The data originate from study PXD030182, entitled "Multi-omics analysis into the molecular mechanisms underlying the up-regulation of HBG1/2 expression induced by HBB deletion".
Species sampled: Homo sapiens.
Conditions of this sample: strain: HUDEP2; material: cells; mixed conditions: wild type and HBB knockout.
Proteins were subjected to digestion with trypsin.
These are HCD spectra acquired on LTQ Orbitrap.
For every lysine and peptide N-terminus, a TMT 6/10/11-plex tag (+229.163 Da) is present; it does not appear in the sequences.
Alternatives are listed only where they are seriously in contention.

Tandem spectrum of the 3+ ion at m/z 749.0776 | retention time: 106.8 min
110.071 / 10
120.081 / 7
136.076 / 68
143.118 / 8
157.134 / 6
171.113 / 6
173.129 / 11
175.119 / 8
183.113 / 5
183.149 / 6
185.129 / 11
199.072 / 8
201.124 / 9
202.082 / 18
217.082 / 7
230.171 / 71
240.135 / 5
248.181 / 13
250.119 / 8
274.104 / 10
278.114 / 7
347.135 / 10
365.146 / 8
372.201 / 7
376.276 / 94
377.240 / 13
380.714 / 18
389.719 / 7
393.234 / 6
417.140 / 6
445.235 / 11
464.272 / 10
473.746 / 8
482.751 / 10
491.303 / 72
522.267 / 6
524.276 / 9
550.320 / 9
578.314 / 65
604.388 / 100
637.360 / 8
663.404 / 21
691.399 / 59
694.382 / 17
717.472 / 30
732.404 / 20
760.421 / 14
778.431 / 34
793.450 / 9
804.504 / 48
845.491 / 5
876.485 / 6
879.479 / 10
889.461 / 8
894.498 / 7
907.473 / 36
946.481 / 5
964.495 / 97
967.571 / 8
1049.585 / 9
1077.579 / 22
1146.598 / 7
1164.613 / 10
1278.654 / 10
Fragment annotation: 120.081 immonium F, 136.076 immonium Y, 143.118 internal-GL-CO, 171.113 internal-GL, 173.129 internal-IS-CO, 183.113 internal-IS-H2O, 199.072 internal-SE-H2O, 201.124 internal-IS, 202.082 internal-SN, 217.082 internal-SE, 230.171 intact tag, 250.119 internal-NY-CO, 274.104 internal-SEG, 278.114 internal-NY, 347.135 internal-SNY-H2O, 365.146 internal-SNY, 376.276 y1, 377.240 b1, 464.272 b2, 491.303 y2, 550.320 a3, 578.314 b3, 604.388 y3, 663.404 a4, 691.399 b4, 717.472 y4, 760.421 b5-H2O, 778.431 b5, 804.504 y5, 879.479 a6, 889.461 b6-H2O, 907.473 b6, 946.481 b7-H2O, 964.495 b7, 967.571 y6, 1049.585 a8, 1077.579 b8, 1146.598 b9-H2O, 1164.613 b9, 1278.654 b10
Sequences that fit:
1) FSNISEGLSNYSIIDK - confident, 99%
Calculated monoisotopic mass: 2244.2044 Da; Explained intensity: 83%; Cleavages seen: 15 of 15; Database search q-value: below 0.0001; Protein match: Kit ligand (KITLG, P21583); Position in protein: 88-103; Protein's organism: Homo sapiens; Precursor neutral mass: 2244.211 Da; Stretches of unproven order: none